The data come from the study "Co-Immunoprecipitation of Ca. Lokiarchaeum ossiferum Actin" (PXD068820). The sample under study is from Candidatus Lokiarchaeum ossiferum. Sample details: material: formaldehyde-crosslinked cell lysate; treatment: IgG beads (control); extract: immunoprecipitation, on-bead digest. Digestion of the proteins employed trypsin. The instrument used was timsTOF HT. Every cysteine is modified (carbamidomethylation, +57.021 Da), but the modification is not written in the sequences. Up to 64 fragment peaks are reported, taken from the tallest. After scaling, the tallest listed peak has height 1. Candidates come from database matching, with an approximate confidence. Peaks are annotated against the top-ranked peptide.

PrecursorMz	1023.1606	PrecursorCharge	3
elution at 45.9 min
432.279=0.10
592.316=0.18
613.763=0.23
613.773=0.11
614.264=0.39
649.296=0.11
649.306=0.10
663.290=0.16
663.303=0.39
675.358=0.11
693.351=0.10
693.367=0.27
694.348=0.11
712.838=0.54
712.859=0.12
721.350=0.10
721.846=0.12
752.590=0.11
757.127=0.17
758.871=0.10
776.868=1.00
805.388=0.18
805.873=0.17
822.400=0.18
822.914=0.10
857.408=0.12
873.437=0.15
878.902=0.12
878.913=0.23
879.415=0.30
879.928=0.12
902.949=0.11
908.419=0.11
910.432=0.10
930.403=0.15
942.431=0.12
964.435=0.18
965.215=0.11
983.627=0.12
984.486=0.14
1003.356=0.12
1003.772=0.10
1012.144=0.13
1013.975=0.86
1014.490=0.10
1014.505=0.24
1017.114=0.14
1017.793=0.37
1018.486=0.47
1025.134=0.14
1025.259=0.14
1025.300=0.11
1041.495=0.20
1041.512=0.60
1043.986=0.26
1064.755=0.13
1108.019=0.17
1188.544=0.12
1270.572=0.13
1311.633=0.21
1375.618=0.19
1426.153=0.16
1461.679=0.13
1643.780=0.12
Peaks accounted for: 776.868 is b13++, 1013.975 is b18++, 712.838 is b12++, 663.303 is b11++, 879.415 is b15++ 13C, 693.367 is y6, 613.763 is b10++, 878.913 is b15++, 1311.633 is y12, 1041.495 is y9, 592.316 is y5, 805.388 is b14++, 822.400 is y15++, 964.435 is b17++, 984.486 is y8, 1270.572 is y23-NH3++, 1643.780 is y15, 721.846 is y13-NH3++ 13C, 675.358 is y6-H2O, 721.350 is y13-NH3++, 432.279 is y4
Best match: HNMKPEECTVVVQGFGNVGQYTCLTAK
Probability correct: 90%
Mods: only the fixed ones
Elemental formula: C131H207N37O42S3
Theoretical neutral mass: 3066.4361 Da
Matched intensity: 45%
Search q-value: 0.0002
Order not fixed by the main ion series: H1-V10, G16-N17, Q20-Y21, L24-K27